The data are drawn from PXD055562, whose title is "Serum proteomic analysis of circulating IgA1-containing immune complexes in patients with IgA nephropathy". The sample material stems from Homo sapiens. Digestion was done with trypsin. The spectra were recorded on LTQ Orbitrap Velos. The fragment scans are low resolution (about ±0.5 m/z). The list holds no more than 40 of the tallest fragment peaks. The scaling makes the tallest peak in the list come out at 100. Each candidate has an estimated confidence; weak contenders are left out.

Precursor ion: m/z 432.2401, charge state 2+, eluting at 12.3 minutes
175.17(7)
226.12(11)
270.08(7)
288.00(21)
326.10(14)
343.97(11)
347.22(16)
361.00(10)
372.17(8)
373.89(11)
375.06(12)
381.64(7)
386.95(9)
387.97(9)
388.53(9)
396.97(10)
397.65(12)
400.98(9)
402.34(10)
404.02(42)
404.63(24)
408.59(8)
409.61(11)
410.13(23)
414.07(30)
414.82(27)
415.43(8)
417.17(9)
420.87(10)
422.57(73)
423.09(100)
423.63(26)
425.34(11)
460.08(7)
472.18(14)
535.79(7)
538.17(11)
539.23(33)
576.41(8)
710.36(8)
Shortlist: {"NYNIALR": "50%"}
Ions assigned: 423.09 -> precursor-H2O^2, 288.00 -> y2, 472.18 -> y4, 375.06 -> b3-NH3, 576.41 -> b5, 270.08 -> y2-H2O, 175.17 -> y1